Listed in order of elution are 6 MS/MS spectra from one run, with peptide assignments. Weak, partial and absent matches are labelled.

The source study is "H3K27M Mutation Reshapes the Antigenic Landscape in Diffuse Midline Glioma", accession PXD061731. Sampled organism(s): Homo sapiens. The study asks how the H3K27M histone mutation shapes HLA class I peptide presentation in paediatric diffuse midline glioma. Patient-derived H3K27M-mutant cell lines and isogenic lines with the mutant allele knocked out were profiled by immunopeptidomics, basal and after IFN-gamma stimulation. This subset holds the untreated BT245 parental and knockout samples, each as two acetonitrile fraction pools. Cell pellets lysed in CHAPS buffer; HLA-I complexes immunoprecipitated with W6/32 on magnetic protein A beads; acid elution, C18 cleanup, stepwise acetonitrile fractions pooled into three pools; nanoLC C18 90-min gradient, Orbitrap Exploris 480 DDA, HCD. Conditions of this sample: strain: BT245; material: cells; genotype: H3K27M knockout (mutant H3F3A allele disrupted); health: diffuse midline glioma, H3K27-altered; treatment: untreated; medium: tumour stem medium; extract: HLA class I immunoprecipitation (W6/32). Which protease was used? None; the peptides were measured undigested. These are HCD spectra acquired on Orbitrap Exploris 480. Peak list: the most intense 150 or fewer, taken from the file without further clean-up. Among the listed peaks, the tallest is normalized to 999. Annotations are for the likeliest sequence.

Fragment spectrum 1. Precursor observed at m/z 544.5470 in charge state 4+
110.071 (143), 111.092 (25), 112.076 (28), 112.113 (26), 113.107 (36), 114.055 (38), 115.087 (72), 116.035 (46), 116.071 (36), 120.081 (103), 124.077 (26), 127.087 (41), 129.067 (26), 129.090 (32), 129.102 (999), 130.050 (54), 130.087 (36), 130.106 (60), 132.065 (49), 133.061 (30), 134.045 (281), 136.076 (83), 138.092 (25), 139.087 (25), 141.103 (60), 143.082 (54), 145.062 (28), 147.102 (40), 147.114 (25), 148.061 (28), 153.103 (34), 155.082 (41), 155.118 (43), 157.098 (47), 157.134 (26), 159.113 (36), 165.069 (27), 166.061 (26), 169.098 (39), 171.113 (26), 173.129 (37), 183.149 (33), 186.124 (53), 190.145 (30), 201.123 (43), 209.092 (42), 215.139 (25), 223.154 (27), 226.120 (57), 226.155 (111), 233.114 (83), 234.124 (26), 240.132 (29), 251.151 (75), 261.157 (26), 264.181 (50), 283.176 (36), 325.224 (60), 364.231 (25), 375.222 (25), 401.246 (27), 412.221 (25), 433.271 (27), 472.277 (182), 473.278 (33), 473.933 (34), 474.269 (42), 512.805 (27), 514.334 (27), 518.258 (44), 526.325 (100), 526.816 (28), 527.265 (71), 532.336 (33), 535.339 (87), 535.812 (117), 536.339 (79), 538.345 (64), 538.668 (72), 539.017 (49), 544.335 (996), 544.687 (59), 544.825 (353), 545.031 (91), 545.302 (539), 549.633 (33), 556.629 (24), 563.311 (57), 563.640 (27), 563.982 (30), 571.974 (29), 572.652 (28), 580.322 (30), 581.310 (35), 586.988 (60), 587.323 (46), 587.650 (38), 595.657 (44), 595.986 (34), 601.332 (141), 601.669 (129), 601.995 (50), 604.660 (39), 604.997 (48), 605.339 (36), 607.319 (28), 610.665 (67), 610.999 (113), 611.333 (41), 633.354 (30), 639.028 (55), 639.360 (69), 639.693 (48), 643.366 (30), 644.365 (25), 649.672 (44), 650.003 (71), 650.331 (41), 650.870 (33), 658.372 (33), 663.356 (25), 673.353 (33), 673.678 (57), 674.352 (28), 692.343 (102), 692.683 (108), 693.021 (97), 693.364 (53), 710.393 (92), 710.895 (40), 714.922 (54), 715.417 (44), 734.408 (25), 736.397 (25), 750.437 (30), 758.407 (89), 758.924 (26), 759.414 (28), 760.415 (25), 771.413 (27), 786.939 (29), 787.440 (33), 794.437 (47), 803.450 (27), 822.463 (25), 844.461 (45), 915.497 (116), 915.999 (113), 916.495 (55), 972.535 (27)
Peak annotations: y1 +D (134.045); y2 +V (233.114); b2 +SG (145.062); b4 +KK (401.246); b5 +L (514.334); b6 +E (643.366); b7 +D (758.407); b12++ (650.870); b13++ +K (714.922); b15++ +SG (786.939); b16++ +D (844.461); b16+++ (563.311); b17+++ +A (586.988); b18++ +A (915.497); b18+++ (610.665); y1-H2O (116.035); imm. F (120.081); b17+++ M+1 (587.323); b18+++ M+1 (610.999); b18+++ M+2 (611.333); b6 M+1 (644.365); b13++ M+1 (715.417); b7 M+1 (759.414); b7 M+2 (760.415); b15++ M+1 (787.440); b18++ M+1 (915.999); b18++ M+2 (916.495)
Best hit: SGKKLEDGPKFLKSGDAAIVD
Probability correct: 99%
Modifications: none
Error: +0.3 ppm
Share of listed intensity explained: 17%

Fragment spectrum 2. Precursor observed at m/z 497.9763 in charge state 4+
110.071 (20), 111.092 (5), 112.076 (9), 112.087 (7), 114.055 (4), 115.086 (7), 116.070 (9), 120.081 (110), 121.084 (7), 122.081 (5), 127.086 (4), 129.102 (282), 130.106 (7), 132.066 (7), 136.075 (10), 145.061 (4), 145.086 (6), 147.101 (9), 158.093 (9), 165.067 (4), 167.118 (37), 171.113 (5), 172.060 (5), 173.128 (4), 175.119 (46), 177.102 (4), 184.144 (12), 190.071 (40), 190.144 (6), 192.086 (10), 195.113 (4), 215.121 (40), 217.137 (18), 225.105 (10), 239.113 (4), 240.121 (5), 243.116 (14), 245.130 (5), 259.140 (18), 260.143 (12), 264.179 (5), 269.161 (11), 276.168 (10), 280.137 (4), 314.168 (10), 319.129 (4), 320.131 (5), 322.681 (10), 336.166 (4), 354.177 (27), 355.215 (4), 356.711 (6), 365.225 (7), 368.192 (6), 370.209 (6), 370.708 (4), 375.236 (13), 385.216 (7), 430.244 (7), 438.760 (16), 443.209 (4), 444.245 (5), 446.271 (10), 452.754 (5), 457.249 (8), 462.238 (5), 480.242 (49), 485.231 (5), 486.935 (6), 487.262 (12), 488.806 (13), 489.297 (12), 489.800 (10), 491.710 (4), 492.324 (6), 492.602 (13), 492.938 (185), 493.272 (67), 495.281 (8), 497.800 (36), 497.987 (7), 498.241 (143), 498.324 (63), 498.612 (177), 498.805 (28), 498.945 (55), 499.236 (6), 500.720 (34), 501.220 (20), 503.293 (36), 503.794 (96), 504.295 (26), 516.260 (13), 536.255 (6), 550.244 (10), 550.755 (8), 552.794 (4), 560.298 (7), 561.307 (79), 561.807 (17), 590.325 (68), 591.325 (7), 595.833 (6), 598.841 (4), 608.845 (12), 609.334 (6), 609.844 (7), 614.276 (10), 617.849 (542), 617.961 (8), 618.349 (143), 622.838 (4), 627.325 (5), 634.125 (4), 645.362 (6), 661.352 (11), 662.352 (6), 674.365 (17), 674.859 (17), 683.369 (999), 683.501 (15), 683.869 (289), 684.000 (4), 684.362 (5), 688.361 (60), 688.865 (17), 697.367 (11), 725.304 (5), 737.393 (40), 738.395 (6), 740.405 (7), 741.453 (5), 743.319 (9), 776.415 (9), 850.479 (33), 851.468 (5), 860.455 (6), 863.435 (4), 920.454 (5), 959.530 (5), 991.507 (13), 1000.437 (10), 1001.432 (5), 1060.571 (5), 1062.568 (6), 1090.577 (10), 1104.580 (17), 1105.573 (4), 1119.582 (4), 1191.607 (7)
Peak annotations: y2 +HL (269.161); y3 +T (370.209); y4 +D (485.231); y5 +E (614.276); y6 +E (743.319); b4 (457.249); b8++ (443.209); b9 +D (1000.437); b9++ (500.720); b10++ +V (550.244); y6-H2O (725.304); b9-H2O++ (491.710); imm. H (110.071); imm. R-NH3 (112.087); imm. F (120.081); imm. F M+1 (121.084); b9++ M+1 (501.220); b9 M+1 (1001.432)
Best hit: GKRDPEDSDVFEEDTHL
Probability correct: 60%

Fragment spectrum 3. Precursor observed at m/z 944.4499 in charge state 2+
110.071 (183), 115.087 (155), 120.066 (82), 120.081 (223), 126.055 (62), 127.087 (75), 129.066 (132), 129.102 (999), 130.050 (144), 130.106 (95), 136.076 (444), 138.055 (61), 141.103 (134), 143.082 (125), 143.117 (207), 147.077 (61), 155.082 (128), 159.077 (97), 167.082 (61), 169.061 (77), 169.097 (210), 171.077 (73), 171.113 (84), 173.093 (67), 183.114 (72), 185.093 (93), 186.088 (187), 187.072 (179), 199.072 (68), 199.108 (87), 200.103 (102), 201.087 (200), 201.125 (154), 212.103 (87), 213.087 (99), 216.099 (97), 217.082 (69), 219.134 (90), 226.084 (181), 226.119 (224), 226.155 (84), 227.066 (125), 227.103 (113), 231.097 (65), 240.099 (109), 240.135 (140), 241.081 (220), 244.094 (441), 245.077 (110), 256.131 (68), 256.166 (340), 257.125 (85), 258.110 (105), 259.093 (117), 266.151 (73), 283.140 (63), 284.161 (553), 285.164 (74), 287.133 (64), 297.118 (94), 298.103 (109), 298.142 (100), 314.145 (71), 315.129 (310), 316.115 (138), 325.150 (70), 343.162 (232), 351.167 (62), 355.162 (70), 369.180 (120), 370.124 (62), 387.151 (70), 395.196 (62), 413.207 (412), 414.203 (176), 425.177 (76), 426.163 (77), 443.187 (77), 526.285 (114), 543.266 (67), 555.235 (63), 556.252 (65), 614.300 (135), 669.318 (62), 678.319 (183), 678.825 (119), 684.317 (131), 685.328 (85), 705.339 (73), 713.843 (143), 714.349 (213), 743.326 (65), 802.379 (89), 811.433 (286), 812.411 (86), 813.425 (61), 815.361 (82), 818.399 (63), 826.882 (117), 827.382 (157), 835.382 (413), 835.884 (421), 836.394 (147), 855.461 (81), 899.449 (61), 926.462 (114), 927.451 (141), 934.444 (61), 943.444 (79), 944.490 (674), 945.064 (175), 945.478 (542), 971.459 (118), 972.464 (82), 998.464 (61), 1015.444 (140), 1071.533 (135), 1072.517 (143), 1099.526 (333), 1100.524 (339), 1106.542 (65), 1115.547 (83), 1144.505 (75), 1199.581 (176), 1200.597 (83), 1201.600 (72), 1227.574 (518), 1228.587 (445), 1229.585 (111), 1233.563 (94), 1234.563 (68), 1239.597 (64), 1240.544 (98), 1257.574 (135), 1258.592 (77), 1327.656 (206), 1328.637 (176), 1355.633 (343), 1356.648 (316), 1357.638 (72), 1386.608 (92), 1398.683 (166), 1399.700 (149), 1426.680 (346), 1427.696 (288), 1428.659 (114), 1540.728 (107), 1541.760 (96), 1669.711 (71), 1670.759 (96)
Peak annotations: y1 +T (120.066); y2 +V (219.134); y10 (1233.563); b2 +(ac)-AG (171.077); b3 +I (284.161); b4 +E (413.207); b5 +L (526.285); b7 +ER (811.433); b8 +C(cam) (971.459); b9 +Q (1099.526); b10 +Q (1227.574); b10++ (614.300); b11 +Q (1355.633); b11++ (678.319); b12 +A (1426.680); b12++ (713.843); b13 +N (1540.728); b14++ +E (835.382); y2-H2O (201.125); b3-H2O (266.151); b4-H2O (395.196); b11-H2O++ (669.318); b12-NH3++ (705.339); b14-NH3++ (826.882); a2 (143.082); a3 (256.166); a9 (1071.533); a10 (1199.581); a12 (1398.683); internal ANE-H2O (297.118); internal QAN (314.145); internal ANE (315.129); internal NEV-H2O (325.150); internal NEV (343.162); internal QANE (443.187); b3 M+1 (285.164); b11++ M+1 (678.825); b12++ M+1 (714.349); b14-NH3++ M+1 (827.382); b14++ M+1 (835.884); b8 M+1 (972.464); b9 M+1 (1100.524); b10 M+1 (1228.587); b10 M+2 (1229.585); y10 M+1 (1234.563)
Best hit: (ac)-AGIELERC(cam)QQQANEVT
Probability correct: 99%
Modifications: acetylation on the N-terminus and carbamidomethylation on C8
Error: +3.2 ppm
Share of listed intensity explained: 38%
From protein: Vesicle-associated membrane protein 5 (VAMP5, O95183)

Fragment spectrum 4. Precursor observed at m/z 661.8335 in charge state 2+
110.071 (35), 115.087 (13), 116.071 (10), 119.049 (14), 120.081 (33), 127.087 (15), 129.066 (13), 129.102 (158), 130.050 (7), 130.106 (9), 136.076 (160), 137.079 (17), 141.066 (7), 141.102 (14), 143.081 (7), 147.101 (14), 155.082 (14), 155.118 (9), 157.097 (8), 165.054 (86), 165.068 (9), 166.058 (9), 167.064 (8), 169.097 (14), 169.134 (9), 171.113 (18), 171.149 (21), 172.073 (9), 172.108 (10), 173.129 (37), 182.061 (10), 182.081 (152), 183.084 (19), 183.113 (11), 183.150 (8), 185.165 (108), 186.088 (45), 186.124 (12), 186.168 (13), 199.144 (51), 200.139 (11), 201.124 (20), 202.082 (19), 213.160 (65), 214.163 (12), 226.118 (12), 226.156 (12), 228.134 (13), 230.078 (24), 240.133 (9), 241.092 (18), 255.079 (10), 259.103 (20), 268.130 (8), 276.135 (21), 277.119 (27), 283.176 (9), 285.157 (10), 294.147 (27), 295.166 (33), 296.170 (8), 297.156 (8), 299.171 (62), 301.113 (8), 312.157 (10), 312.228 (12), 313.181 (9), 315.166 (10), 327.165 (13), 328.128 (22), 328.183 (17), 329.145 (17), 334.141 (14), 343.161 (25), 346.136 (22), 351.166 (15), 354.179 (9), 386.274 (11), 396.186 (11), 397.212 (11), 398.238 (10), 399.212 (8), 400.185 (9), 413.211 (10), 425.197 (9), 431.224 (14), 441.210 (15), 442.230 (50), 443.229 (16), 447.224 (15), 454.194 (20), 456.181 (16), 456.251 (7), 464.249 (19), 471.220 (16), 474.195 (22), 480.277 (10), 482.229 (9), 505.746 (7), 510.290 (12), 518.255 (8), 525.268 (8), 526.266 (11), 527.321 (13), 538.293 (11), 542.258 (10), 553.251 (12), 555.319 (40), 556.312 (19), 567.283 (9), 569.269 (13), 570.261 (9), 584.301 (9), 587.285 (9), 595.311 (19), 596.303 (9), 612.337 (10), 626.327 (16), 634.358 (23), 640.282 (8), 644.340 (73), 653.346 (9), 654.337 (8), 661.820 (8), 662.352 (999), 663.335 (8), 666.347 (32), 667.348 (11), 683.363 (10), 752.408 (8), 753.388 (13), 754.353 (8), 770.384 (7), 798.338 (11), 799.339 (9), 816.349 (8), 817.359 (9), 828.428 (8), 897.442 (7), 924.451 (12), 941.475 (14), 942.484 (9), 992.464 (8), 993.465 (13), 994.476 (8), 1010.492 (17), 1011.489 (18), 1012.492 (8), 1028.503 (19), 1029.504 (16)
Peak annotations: y1 +Y (182.081); y2 +L (295.166); b2 +IV (213.160); b3 +D (328.183); b4 +N (442.230); b5 +L (555.319); b6 +G (612.337); b10 (941.475); b11 +S (1028.503); b4-NH3 (425.197); b5-NH3 (538.293); b6-NH3 (595.311); b7-NH3 (666.347); b8-NH3 (753.388); b10-NH3 (924.451); b11-H2O (1010.492); b11-NH3 (1011.489); a2 (185.165); a5 (527.321); internal SGN-H2O (241.092); internal SGN (259.103); internal NLG (285.157); internal NSL-H2O (297.156); internal NSL (315.166); internal VDN (329.145); internal DNL (343.161); internal SGNS (346.136); internal DNLG (400.185); imm. Y (136.076); imm. Y M+1 (137.079); y1 M+1 (183.084); a2 M+1 (186.168); b2 M+1 (214.163); y2 M+1 (296.170); b7-NH3 M+1 (667.348); b10 M+1 (942.484); b11-NH3 M+1 (1012.492); b11 M+1 (1029.504)
Best hit: IVDNLGASGNSLY
Probability correct: 99%
Modifications: none
Error: +0.8 ppm
Share of listed intensity explained: 28%
From protein: Superkiller complex protein 3 (SKIC3, Q6PGP7)

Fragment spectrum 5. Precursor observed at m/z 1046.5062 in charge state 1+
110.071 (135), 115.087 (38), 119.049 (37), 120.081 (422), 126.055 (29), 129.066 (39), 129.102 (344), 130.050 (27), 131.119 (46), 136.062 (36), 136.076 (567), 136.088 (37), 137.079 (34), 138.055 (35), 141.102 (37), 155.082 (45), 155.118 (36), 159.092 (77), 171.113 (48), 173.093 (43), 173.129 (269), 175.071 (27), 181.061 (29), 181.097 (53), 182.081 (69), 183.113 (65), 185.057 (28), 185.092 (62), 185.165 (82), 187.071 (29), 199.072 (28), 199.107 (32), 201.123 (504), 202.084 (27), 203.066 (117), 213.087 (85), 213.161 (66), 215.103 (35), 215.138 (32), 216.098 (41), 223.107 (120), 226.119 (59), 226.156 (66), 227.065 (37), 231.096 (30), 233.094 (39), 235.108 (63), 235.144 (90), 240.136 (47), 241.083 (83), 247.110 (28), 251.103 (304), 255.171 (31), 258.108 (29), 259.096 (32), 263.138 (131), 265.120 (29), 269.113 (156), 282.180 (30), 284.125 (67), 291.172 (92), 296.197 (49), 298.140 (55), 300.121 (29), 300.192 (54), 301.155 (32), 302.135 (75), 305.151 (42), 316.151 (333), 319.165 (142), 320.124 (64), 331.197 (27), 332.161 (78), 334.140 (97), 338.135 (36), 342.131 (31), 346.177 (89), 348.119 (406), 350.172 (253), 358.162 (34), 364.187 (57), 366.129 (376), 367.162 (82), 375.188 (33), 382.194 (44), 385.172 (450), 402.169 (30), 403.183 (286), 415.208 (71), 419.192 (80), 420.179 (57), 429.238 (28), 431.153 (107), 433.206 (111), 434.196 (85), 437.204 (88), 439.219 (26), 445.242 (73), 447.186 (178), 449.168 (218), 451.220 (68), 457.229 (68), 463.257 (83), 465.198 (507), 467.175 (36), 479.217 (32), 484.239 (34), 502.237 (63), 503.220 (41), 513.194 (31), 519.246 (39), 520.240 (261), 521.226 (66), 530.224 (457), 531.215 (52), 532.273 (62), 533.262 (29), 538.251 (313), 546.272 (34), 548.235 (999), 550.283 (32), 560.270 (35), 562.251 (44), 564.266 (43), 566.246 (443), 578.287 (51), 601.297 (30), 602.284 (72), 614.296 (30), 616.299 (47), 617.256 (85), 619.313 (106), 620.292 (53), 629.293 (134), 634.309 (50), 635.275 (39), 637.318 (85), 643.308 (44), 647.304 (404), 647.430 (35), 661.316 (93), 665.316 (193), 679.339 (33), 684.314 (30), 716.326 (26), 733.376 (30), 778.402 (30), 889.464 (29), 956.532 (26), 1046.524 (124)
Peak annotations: y1 +Y (182.081); y2 +S (269.113); y3 +I (382.194); b2 +TV (201.123); b3 +D (316.151); b4 +S (403.183); b5 +Y (566.246); b6 +V (665.316); b7 +I (778.402); y2-H2O (251.103); y3-H2O (364.187); y4-H2O (463.257); b4-H2O (385.172); b5-H2O (548.235); b6-H2O (647.304); a2 (173.129); a4 (375.188); a5 (538.251); a6 (637.318); internal VIS-H2O (282.180); internal VDS-H2O (284.125); internal VIS (300.192); internal VDS (302.135); internal SYV-H2O (332.161); internal DSY-H2O (348.119); internal SYV (350.172); internal DSY (366.129); internal VDSY (465.198); imm. Y (136.076); imm. Y M+1 (137.079)
Best hit: TVDSYVISY
Probability correct: 99%
Modifications: none
Error: +2.0 ppm
Share of listed intensity explained: 48%
From protein: Tenascin (TNC, P24821)

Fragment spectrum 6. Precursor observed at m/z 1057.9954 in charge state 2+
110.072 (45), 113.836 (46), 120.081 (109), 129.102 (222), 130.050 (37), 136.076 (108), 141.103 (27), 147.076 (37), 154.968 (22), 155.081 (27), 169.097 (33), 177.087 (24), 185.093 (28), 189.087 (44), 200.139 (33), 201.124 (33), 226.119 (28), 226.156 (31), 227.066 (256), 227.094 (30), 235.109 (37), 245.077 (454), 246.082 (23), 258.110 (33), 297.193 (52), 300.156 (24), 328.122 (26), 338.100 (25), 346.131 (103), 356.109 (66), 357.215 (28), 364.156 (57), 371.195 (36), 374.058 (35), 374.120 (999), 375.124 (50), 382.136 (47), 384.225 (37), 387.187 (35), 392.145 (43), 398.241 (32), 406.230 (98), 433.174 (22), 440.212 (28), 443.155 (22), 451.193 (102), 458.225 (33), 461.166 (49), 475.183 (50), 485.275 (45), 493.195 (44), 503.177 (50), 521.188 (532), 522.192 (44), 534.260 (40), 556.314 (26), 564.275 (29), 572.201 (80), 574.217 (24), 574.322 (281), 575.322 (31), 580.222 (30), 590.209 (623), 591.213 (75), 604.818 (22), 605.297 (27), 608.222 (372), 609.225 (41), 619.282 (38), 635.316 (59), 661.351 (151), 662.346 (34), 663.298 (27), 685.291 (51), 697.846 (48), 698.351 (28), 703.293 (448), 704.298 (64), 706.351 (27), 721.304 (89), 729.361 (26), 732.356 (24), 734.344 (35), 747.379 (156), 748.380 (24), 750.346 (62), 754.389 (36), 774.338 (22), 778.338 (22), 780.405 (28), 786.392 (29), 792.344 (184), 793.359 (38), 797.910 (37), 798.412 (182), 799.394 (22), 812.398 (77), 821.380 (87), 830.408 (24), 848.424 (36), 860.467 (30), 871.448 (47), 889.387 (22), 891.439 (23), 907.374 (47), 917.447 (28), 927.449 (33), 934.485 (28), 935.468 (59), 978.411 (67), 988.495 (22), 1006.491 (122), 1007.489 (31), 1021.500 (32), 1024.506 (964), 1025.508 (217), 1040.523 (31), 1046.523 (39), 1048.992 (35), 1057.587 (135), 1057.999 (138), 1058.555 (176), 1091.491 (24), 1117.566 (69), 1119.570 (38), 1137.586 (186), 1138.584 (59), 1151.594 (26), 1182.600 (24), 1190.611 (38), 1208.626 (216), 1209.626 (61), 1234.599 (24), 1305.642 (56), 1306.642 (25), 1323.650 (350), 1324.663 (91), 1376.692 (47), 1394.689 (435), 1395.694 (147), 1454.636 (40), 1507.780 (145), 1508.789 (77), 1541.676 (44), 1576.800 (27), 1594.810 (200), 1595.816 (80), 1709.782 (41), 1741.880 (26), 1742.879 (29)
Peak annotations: y2 +SA (177.087); y4 +KT (406.230); y6 +PA (574.322); y7 +S (661.351); y8 +H (798.412); y9 +E (927.449); y10 +P (1024.506); y11 +L (1137.586); y12 +A (1208.626); y12++ (604.818); y13 +D (1323.650); y14 +A (1394.689); y14++ (697.846); y15 +L (1507.780); y15++ (754.389); y16 +S (1594.810); y16++ (797.910); y17 +F (1741.880); y17++ (871.448); b1 +(ac)-S (130.050); b2 +D (245.077); b3 +E (374.120); b4 +F (521.188); b5 +S (608.222); b6 +L (721.304); b7 +A (792.344); b8 +D (907.374); b9 +A (978.411); b10 +L (1091.491); b13 +PEH (1454.636); b14 +S (1541.676); b16 +PA (1709.782); y6-H2O (556.314); y8-H2O (780.405); y10-H2O (1006.491); y11-H2O (1119.570); y12-H2O (1190.611); y13-H2O (1305.642); y14-H2O (1376.692); y16-H2O (1576.800); b2-H2O (227.066); b3-H2O (356.109); b4-H2O (503.177); b5-H2O (590.209); b6-H2O (703.293); b7-H2O (774.338); a3 (346.131); a4 (493.195); a5 (580.222); prec-H2O++ (1048.992); prec++ (1057.999); internal PA-CO (141.103); internal PA (169.097); internal SP (185.093); internal TS (189.087); internal AK (200.139); internal SL (201.124); internal FS (235.109); internal ADA (258.110); internal PAK (297.193); internal LAD (300.156); internal LADA (371.195); internal SPAK (384.225); internal SLAD (387.187); internal DEF (392.145); internal PAKT (398.241); internal PEHS (451.193); internal PAKTS (485.275); internal PEHSPA (619.282); imm. H (110.072); imm. F (120.081); b2 M+1 (246.082); b3 M+1 (375.124); b4 M+1 (522.192); y6 M+1 (575.322); b5-H2O M+1 (591.213); b5 M+1 (609.225); y14++ M+1 (698.351); b6-H2O M+1 (704.298); y10-H2O M+1 (1007.489); y10 M+1 (1025.508); y11 M+1 (1138.584); y12 M+1 (1209.626); y13-H2O M+1 (1306.642); y13 M+1 (1324.663); y14 M+1 (1395.694); y15 M+1 (1508.789); y16 M+1 (1595.816); y17 M+1 (1742.879)
Best hit: (ac)-SDEFSLADALPEHSPAKTSA
Probability correct: 99%
Modifications: acetylation on the N-terminus
Error: -2.0 ppm
Share of listed intensity explained: 79%
From protein: MAPK-interacting and spindle-stabilizing protein-like (MAPK1IP1L, Q8NDC0)